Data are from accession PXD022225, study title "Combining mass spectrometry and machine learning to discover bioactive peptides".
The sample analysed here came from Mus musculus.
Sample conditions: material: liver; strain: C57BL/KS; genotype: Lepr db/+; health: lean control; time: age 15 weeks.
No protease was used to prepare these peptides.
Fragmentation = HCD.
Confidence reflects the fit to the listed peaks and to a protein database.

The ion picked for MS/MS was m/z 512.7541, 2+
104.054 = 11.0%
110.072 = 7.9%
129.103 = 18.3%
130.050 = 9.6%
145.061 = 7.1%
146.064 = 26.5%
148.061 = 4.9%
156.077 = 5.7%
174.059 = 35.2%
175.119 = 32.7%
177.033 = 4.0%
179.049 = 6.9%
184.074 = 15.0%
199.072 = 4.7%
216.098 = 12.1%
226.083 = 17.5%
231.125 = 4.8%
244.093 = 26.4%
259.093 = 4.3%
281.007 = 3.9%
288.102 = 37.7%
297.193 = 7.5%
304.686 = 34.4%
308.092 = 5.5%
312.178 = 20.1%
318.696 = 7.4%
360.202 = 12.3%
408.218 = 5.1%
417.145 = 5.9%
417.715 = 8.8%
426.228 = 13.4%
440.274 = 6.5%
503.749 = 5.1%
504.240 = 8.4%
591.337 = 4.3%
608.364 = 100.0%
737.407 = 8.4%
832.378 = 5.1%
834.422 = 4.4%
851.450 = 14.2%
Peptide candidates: {"[Acetyl]-MNEPAKHR": "99%"}
Elemental formula: C42H69N15O13S; Bond coverage: 6 of 7; Species: Mus musculus; Order not shown by the fragments: P4-A5
Assignments:
- 104.054: imm M
- 110.072: imm H
- 146.064: a1
- 174.059: b1
- 175.119: y1
- 216.098: int(NE-CO)
- 226.083: int(NE-H2O)
- 244.093: int(NE)
- 288.102: b2
- 297.193: int(PAK)
- 304.686: y5^2+
- 312.178: y2
- 360.202: y6-H2O^2+
- 417.145: b3
- 417.715: y7-NH3^2+
- 426.228: y7^2+
- 440.274: y3
- 503.749: prec-H2O^2+
- 504.240: prec-NH3^2+
- 591.337: y5-NH3
- 608.364: y5
- 737.407: y6
- 832.378: b7-H2O
- 834.422: y7-NH3
- 851.450: y7